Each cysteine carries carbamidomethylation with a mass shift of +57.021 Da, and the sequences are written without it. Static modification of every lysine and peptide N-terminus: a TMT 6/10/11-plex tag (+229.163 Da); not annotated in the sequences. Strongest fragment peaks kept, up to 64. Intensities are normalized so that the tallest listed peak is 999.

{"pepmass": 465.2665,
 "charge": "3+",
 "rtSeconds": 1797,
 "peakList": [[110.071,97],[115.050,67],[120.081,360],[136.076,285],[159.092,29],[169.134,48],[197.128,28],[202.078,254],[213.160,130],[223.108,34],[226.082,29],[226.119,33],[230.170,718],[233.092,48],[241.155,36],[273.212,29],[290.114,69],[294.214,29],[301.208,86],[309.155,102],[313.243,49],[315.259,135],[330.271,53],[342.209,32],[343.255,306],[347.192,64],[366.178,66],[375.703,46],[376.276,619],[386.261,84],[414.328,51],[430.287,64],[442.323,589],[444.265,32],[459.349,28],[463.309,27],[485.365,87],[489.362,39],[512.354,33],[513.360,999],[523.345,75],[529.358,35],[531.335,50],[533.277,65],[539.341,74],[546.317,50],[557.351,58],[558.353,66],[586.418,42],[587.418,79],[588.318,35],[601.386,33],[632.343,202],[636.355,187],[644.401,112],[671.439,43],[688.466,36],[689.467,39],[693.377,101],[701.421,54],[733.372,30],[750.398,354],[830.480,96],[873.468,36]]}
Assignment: IVAMGGD(-h2o)YK
How sure: highly likely, 90%
Chemical formula: C58[13C]8H106N12[15N]2O16S
Bond coverage: 8 of 8
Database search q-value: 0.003
Order taken from the database: none
Interpreted peaks:
- y1, 376.276
- y2, 539.341
- y3, 636.355
- y4, 693.377
- y4²⁺, 347.192
- y5, 750.398
- y5²⁺, 375.703
- b1, 343.255
- b2, 442.323
- b3, 513.360
- b4, 644.401
- b5, 701.421
- y5-NH3, 733.372
- a1, 315.259
- a2, 414.328
- a3, 485.365
- int. GG, 115.050
- Imm-Y, 136.076
- intact tag, 230.170

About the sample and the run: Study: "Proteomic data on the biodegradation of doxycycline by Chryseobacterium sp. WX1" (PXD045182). The sample was obtained from Chryseobacterium sp. P567. Conditions of this sample: strain: WX1; material: cells; time: 24 h; medium: doxycycline degradation medium. Proteolysis was carried out with trypsin. Spectra from Orbitrap Exploris 480, fragmentation method HCD.